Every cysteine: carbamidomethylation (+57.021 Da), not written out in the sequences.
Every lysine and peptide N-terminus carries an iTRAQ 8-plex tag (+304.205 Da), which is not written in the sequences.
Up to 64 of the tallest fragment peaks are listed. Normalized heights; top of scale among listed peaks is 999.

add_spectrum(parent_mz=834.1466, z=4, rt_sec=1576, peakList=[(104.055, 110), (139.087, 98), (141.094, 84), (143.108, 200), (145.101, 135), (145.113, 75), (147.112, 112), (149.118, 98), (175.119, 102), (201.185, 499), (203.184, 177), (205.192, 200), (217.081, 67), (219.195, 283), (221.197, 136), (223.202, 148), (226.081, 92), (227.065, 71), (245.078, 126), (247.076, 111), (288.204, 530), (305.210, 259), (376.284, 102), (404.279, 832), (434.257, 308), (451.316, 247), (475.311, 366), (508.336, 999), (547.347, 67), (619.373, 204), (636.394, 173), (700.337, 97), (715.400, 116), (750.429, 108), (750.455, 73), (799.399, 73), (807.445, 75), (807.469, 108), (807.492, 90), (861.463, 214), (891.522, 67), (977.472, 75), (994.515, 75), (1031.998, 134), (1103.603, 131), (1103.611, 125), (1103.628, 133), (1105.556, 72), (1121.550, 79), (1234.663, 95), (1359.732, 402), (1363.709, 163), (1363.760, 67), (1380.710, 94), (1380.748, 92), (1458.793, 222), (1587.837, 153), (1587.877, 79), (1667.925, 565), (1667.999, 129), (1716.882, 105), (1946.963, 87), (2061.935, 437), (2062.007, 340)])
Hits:
  VAPYRPDQQVEEDDDFMDENQGK	99%
Modifications: only the fixed ones
Molecular formula: C128[13C]14H217N37[15N]2O51S
Error: -4.3 ppm
Matched intensity: 46%
Protein match: Transcription elongation factor spt6 (SUPT6H, A0ABI7ZA67)
Position in protein: 753-775
Taxon: Felis catus
Measured neutral mass: 3332.557 Da
Explained peaks:
451.316,y1
508.336,y2
636.394,y3
750.429,y4
994.515,y6
404.279,b1
475.311,b2
891.522,b5
1103.611,b7
1359.732,b9
1458.793,b10
1587.837,b11
1716.882,b12
1946.963,b14
2061.935,b15
619.373,y3-NH3
861.463,y5-H2O
977.472,y6-NH3
376.284,a1
247.076,MD internal
104.055,M immonium
305.210,tag ion

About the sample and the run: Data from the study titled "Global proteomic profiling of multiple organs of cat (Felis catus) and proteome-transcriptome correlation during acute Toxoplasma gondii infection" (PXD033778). The material is from Felis catus. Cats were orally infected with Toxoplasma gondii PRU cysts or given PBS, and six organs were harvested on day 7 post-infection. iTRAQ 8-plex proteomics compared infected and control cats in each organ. Proteolysis was carried out with trypsin. Acquisition was done on TripleTOF 5600.